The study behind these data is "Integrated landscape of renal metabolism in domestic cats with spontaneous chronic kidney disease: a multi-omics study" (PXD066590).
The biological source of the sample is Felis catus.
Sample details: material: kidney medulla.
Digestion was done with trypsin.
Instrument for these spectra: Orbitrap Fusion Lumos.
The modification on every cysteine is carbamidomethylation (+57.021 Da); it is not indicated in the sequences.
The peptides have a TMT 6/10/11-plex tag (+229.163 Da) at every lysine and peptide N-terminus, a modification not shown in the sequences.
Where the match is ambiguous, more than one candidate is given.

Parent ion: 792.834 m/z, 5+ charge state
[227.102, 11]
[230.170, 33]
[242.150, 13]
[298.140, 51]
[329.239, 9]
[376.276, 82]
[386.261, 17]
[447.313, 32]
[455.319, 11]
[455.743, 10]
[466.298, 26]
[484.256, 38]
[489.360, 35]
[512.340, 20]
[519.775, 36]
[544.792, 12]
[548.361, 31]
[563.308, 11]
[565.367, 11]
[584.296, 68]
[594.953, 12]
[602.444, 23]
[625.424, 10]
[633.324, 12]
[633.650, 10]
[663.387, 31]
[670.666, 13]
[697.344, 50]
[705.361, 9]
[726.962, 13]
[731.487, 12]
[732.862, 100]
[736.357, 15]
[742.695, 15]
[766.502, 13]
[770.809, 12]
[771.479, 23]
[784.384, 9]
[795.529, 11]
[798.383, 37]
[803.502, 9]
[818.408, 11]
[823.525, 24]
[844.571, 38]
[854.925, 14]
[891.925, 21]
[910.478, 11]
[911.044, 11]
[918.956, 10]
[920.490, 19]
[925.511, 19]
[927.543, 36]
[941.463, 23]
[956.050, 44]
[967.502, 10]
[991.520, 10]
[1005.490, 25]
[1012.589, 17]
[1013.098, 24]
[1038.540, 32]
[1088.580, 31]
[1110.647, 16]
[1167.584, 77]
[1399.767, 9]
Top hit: VHVSEEGAEPEAMLQVLGPKPTLPAGAEDTAK selected as M+1, probable, 90%
PTMs: only the fixed ones | Matched intensity: 71% | Measured neutral mass: 3959.134 Da (M+1 peak) | Stretches of unproven order: S4-E6, P10-E11, P19-K20, P21-L23, G26-E28
Fragment matches:
m/z 227.102: int EP
m/z 230.170: whole tag
m/z 242.150: int LQ
m/z 298.140: int AEP
m/z 329.239: b1
m/z 376.276: y1
m/z 447.313: y2
m/z 455.319: int PK
m/z 455.743: b6++
m/z 466.298: b2
m/z 484.256: b7++
m/z 512.340: int GPK
m/z 519.775: b8++
m/z 544.792: y9++
m/z 548.361: y3
m/z 565.367: b3
m/z 584.296: b9++
m/z 625.424: int LGPK
m/z 663.387: y4
m/z 697.344: b11++
m/z 732.862: b12++
m/z 766.502: int PKPTL
m/z 798.383: b13++
m/z 854.925: b14++
m/z 910.478: b6
m/z 918.956: b15++
m/z 920.490: y7
m/z 927.543: y14++
m/z 956.050: y15++
m/z 967.502: b7
m/z 991.520: y8
m/z 1012.589: y16++
m/z 1013.098: y16++ isotope
m/z 1038.540: b8
m/z 1088.580: y9
m/z 1167.584: b9
m/z 1399.767: y12